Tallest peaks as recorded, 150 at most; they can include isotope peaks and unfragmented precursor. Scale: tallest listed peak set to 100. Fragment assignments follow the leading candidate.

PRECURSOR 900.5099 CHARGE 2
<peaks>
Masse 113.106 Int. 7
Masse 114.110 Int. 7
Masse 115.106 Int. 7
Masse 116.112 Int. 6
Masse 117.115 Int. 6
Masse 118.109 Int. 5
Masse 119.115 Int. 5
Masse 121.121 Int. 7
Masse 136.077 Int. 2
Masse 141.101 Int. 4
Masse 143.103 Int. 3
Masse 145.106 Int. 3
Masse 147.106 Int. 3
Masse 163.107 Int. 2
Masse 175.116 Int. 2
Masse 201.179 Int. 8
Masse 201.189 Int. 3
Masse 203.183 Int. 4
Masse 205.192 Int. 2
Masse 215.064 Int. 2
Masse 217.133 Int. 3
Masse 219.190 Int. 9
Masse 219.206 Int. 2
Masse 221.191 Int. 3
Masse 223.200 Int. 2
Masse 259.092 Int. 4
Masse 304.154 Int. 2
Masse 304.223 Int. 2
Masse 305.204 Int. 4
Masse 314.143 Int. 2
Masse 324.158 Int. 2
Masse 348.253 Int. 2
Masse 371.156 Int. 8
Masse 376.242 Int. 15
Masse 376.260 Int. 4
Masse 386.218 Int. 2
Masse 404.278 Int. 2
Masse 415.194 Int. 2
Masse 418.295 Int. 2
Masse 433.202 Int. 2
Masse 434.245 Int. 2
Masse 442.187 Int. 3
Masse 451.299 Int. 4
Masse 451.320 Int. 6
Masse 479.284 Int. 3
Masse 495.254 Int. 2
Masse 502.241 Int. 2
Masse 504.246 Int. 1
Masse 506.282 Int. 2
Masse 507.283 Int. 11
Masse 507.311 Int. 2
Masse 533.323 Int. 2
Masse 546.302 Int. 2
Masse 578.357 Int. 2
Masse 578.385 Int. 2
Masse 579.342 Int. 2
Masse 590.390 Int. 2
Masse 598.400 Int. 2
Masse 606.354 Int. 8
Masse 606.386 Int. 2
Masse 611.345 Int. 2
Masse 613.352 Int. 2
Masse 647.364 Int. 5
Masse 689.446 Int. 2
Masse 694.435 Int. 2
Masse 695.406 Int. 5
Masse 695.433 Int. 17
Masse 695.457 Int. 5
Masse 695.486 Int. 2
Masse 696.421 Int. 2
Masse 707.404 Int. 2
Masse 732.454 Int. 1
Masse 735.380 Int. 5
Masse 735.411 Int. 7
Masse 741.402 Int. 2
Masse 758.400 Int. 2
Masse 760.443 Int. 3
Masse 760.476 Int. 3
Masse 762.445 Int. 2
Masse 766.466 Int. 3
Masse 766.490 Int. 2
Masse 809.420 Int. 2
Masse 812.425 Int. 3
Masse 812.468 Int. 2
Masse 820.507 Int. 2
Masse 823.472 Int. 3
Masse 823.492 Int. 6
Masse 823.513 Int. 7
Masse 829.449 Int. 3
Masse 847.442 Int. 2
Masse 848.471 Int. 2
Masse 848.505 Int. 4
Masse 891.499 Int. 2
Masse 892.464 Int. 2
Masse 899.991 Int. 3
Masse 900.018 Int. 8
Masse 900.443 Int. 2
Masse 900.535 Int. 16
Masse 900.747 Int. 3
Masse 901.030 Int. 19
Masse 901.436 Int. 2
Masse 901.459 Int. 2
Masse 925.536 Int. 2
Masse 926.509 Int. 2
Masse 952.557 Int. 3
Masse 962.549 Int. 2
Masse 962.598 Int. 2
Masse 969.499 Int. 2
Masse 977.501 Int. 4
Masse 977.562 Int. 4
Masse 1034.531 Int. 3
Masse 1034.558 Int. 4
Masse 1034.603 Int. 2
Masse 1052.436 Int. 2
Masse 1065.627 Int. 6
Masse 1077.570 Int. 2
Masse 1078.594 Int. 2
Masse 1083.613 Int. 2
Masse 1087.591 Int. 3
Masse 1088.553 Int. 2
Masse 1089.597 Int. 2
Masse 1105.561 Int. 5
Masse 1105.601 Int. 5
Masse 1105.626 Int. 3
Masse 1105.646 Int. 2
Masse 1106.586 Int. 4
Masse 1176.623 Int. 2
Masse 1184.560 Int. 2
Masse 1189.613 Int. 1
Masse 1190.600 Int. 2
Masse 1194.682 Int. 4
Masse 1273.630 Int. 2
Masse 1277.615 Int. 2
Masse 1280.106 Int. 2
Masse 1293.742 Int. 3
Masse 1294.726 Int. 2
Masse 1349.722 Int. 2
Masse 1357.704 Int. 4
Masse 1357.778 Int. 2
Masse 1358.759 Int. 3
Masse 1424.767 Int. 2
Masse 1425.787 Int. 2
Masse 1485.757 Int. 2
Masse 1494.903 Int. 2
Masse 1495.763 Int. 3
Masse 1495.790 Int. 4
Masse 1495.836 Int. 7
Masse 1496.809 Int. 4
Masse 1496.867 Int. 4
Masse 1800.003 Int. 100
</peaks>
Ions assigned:
- reporter, 113.106
- reporter, 114.110
- reporter, 115.106
- reporter, 116.112
- reporter, 117.115
- reporter, 118.109
- reporter, 119.115
- reporter, 121.121
- a(1), 348.253
- b(1), 376.242
- y(1), 451.320
- b(2), 507.283
- y(7) 2+, 533.323
- a(3), 578.357
- b(3), 606.354
- y(9) 2+, 647.364
- y(3), 695.433
- a(4), 707.404
- b(4), 735.411
- y(4), 766.466
- y(5), 823.492
- b(5), 848.471
- prec-H2O 2+, 891.499
- y(6), 952.557
- b(7), 1034.558
- y(7), 1065.627
- b(8)-H2O, 1087.591
- b(8), 1105.601
- y(8), 1194.682
- y(9), 1293.742
- b(10), 1349.722
- y(10), 1424.767
- prec, 1800.003
Candidate: [+304.2054]-AMVELEGAPFK[+304.2054] [confident, 99%]
Monoisotopic mass: 1799.0113 Da; Precursor error: -3.3 ppm; Share of listed intensity explained: 44%; Bond coverage: 9 of 10; Residues the ladder does not order: P9-F10

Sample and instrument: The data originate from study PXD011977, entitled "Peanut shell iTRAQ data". The sample material stems from Arachis hypogaea. Recorded for this sample: run type: fraction series; material: shell; extract: high-pH reversed-phase peptide fraction; itraq channels: mixed treatment conditions. The digest was prepared with trypsin. These spectra were measured on TripleTOF 5600.